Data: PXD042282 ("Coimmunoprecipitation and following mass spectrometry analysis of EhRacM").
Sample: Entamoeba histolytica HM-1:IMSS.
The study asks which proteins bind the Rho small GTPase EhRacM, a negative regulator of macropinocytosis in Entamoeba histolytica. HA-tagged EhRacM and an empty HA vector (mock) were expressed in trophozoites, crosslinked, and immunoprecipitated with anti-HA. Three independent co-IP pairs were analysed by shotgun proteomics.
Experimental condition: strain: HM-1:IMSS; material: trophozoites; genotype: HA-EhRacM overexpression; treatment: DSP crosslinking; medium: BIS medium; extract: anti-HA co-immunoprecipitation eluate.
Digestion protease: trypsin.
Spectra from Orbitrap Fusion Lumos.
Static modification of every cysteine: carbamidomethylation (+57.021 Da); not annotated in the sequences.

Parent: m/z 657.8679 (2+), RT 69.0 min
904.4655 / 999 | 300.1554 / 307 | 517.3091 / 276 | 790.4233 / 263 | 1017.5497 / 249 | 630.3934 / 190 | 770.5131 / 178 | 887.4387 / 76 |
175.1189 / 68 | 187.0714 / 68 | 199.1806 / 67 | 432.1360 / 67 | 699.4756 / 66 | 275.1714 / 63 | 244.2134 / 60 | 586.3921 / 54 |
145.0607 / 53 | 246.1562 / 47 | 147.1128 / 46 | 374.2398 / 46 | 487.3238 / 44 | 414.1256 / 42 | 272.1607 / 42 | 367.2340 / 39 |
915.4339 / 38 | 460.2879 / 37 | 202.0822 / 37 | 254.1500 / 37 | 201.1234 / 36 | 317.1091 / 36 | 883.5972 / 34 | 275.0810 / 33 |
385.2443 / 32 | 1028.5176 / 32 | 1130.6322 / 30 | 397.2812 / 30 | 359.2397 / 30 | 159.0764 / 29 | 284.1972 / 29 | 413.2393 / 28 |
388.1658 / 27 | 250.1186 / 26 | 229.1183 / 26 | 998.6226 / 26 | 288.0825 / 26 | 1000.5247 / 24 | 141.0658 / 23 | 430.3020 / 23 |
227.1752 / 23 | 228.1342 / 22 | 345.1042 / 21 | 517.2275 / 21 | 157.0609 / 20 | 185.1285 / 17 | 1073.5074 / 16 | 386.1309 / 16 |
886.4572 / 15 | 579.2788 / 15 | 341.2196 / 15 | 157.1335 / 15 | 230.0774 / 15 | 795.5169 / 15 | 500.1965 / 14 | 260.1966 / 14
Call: SGGDDIAIVLVGAK
Match probability: 0.99
Lower-ranked matches: n/a
Mods: none; Precursor mass error: +1.6 ppm; Matched intensity: 19%; Bond coverage: 11 of 13; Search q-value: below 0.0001; Protein: Rab family GTPase (EHI_040310, A0A8U0WPB0); Taxon: Entamoeba histolytica; Precursor neutral mass: 1313.721 Da
Labelled peaks:
- 145.0607: b2
- 147.1128: y1
- 201.1234: y2-NH3
- 202.0822: b3
- 275.1714: y3
- 317.1091: b4
- 374.2398: y4
- 414.1256: b5-H2O
- 432.1360: b5
- 487.3238: y5
- 586.3921: y6
- 699.4756: y7
- 770.5131: y8
- 883.5972: y9
- 998.6226: y10